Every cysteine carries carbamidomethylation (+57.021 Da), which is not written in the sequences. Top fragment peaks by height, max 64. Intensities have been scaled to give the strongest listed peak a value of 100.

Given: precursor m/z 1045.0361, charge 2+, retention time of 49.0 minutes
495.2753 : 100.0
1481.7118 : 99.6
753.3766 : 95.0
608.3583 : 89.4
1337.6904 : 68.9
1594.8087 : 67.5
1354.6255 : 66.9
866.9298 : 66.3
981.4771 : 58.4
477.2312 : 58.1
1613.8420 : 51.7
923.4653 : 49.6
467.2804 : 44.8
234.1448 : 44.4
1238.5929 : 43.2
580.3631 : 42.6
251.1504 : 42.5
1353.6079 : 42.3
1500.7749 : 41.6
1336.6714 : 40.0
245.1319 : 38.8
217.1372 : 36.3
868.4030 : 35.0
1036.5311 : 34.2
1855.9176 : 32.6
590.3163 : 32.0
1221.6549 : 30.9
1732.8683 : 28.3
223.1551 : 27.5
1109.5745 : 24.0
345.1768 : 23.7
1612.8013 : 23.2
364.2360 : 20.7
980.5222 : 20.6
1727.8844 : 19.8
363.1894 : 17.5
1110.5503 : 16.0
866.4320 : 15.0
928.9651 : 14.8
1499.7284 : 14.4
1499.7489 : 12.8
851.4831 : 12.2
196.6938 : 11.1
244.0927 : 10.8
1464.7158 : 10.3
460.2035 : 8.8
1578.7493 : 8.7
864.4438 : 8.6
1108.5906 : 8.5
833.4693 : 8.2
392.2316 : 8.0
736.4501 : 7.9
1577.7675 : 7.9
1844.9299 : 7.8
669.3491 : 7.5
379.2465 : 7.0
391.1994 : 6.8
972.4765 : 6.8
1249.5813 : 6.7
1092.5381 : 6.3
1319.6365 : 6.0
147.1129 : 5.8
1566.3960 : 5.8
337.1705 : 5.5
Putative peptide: MILHLKDEQLDYLNESK
Assignment confidence: 99%
Formula: C92H149N23O30S | Calculated monoisotopic mass: 2088.0561 Da | Share of listed intensity explained: 70% | Bond coverage: 15 of 16 | Protein: Histidine kinase/HSP90-like ATPase domain-containing protein (SMACR_04445, A0A8S8ZWW4) | Location: 174-190 | Species: Sordaria macrospora
Interpreted peaks: 147.1129 -> y(1) | 217.1372 -> a(2) | 223.1551 -> internal-LH-CO | 234.1448 -> y(2) | 244.0927 -> internal-NE | 245.1319 -> b(2) | 251.1504 -> internal-LH | 345.1768 -> y(3)-H2O | 363.1894 -> y(3) | 364.2360 -> internal-ILH | 379.2465 -> internal-HLK | 391.1994 -> internal-YLN | 460.2035 -> y(4)-NH3 | 467.2804 -> a(4) | 477.2312 -> y(4) | 495.2753 -> b(4) | 580.3631 -> a(5) | 590.3163 -> y(5) | 608.3583 -> b(5) | 736.4501 -> b(6) | 753.3766 -> y(6) | 833.4693 -> b(7)-H2O | 851.4831 -> b(7) | 866.4320 -> y(14) 2+ | 868.4030 -> y(7) | 980.5222 -> b(8) | 981.4771 -> y(8) | 1036.5311 -> parent-NH3 2+ | 1092.5381 -> y(9)-NH3 | 1108.5906 -> b(9) | 1221.6549 -> b(10) | 1238.5929 -> y(10) | 1336.6714 -> b(11) | 1353.6079 -> y(11) | 1481.7118 -> y(12) | 1499.7489 -> b(12) | 1577.7675 -> y(13)-NH3 | 1594.8087 -> y(13) | 1844.9299 -> y(15) | 1855.9176 -> b(15)

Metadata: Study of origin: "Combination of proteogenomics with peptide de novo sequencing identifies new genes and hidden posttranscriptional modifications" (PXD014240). Species: Sordaria macrospora. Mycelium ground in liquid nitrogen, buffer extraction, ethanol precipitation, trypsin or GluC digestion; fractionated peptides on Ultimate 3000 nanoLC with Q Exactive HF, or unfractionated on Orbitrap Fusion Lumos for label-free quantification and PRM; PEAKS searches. Conditions of this sample: strain: R19027 (wild type); genotype: wild type; genome: PRJNA391581; material: mycelium; time: 7 days; medium: BMM liquid medium; method: trypsin digestion, pH 8. The protein sample was treated with trypsin for digestion.